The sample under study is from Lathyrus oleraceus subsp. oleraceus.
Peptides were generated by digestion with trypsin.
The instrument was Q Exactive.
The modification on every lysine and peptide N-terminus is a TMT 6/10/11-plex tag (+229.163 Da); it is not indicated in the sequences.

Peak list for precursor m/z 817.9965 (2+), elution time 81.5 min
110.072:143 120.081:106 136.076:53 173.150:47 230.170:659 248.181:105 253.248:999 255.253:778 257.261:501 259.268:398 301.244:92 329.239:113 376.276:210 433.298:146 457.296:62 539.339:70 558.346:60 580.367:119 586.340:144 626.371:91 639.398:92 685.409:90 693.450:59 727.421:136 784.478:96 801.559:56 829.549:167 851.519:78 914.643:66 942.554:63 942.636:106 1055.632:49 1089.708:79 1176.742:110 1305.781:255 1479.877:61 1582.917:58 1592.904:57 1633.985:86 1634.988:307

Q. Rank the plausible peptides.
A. VQEVVSAIFGK (very high)

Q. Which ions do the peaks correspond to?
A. 376.276 = y1, 433.298 = y2, 580.367 = y3, 693.450 = y4, 851.519 = y6, 329.239 = b1, 457.296 = b2, 586.340 = b3, 685.409 = b4, 784.478 = b5, 942.554 = b7, 1055.632 = b8, 301.244 = a1, 558.346 = a3, 1634.988 = precursor, 120.081 = Imm-F, 230.170 = intact tag
Another precursor seems to contribute: LKEIFSEFGTITSYK (3+), giving 539.339 = y2, 626.371 = y3, 727.421 = y4, 942.636 = b4, 1089.708 = b5, 1176.742 = b6, 1305.781 = b7